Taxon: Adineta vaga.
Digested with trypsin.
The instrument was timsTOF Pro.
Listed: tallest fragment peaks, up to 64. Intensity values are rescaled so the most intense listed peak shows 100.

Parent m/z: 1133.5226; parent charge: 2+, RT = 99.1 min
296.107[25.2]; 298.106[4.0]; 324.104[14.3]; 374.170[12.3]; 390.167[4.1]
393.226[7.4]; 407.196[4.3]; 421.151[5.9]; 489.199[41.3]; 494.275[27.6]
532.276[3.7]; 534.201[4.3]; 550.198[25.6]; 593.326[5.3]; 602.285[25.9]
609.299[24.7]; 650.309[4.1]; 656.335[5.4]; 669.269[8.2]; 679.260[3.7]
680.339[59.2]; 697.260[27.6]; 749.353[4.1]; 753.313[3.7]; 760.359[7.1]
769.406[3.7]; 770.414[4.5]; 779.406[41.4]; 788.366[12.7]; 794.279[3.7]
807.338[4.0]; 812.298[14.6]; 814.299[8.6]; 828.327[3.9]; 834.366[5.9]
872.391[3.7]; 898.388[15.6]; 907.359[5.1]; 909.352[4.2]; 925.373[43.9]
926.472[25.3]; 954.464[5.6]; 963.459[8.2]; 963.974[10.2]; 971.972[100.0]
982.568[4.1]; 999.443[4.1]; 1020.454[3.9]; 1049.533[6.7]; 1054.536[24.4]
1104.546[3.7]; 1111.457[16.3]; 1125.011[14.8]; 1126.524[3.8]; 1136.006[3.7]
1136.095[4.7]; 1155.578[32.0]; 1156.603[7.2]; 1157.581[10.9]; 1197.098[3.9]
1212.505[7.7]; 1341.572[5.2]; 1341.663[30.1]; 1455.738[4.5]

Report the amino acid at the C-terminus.
R, that is, arginine.

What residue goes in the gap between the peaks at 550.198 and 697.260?
A gap of 147.062 fits phenylalanine (F), residue mass 147.068.

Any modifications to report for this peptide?
Yes. What should be reported: carbamidomethylation on C1.

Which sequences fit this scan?
C(cam)YPEFDIWTQFVADTFAR
Confidence: secure, 99%
Also possible: none

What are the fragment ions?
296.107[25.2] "a2+"; 298.106[4.0] "n/a"; 324.104[14.3] "b2+"; 374.170[12.3] "internal PEF"; 390.167[4.1] "internal YPE"
393.226[7.4] "y3+"; 407.196[4.3] "n/a"; 421.151[5.9] "b3+"; 489.199[41.3] "internal PEFD"; 494.275[27.6] "y4+"
532.276[3.7] "n/a"; 534.201[4.3] "n/a"; 550.198[25.6] "b4+"; 593.326[5.3] "n/a"; 602.285[25.9] "internal PEFDI"
609.299[24.7] "y5+"; 650.309[4.1] "n/a"; 656.335[5.4] "n/a"; 669.269[8.2] "a5+"; 679.260[3.7] "b5-H2O+"
680.339[59.2] "y6+"; 697.260[27.6] "b5+"; 749.353[4.1] "n/a"; 753.313[3.7] "n/a"; 760.359[7.1] "n/a"
769.406[3.7] "n/a"; 770.414[4.5] "n/a"; 779.406[41.4] "y7+"; 788.366[12.7] "internal PEFDIW"; 794.279[3.7] "b6-H2O+"
807.338[4.0] "n/a"; 812.298[14.6] "b6+"; 814.299[8.6] "n/a"; 828.327[3.9] "n/a"; 834.366[5.9] "n/a"
872.391[3.7] "n/a"; 898.388[15.6] "n/a"; 907.359[5.1] "b7-H2O+"; 909.352[4.2] "n/a"; 925.373[43.9] "b7+"
926.472[25.3] "y8+"; 954.464[5.6] "n/a"; 963.459[8.2] "y16-NH3++"; 963.974[10.2] "n/a"; 971.972[100.0] "y16++"
982.568[4.1] "n/a"; 999.443[4.1] "n/a"; 1020.454[3.9] "n/a"; 1049.533[6.7] "n/a"; 1054.536[24.4] "y9+"
1104.546[3.7] "n/a"; 1111.457[16.3] "b8+"; 1125.011[14.8] "precursor-NH3++"; 1126.524[3.8] "n/a"; 1136.006[3.7] "n/a"
1136.095[4.7] "n/a"; 1155.578[32.0] "y10+"; 1156.603[7.2] "n/a"; 1157.581[10.9] "n/a"; 1197.098[3.9] "n/a"
1212.505[7.7] "b9+"; 1341.572[5.2] "n/a"; 1341.663[30.1] "y11+"; 1455.738[4.5] "n/a"

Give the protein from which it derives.
Aminopeptidase (OKA104_LOCUS835, A0A813TXQ5, Adineta steineri), residues 351 to 368 (not unique: other genes encoding it, 5).

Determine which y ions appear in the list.
y3, y4, y5, y6, y7, y8, y9, y10, y11 and y16.

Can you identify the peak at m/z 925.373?
It is b7+ at m/z 925.373: the first 7 residues (CYPEFDI), charge 1+.

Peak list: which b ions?
b2, b3, b4, b5, b6, b7, b8 and b9.